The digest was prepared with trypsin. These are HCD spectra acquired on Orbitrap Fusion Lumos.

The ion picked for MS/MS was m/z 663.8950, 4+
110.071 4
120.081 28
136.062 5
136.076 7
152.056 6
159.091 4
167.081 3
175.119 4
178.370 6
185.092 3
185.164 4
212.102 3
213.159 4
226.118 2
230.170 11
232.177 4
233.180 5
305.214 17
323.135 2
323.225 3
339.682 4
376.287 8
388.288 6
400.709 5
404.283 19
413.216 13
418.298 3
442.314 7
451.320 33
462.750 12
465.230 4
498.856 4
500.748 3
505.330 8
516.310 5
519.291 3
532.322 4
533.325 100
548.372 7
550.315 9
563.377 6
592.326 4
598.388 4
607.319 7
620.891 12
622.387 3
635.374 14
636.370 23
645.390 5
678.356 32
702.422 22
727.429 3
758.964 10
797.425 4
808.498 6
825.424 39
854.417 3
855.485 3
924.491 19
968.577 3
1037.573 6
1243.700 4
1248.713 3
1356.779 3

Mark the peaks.
  451.320 y1 +K(+304.21)
  442.314 y2++ +K(+304.21)
  498.856 y3++ +I
  563.377 y4++ +E
  620.891 y5++ +D
  702.422 y6++ +Y
  758.964 y7++ +L
  808.498 y8++ +V
  607.319 b4
  678.356 b5 +A
  825.424 b6 +F
  924.491 b7 +V
  1037.573 b8 +L
  797.425 a6
  120.081 immonium F
  136.076 immonium Y
  305.214 cleaved tag

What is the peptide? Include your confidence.
(+304.21)-GMGGAFVLVLYDEIK(+304.21)K(+304.21)
Estimated probability: 99%
Other contenders: none found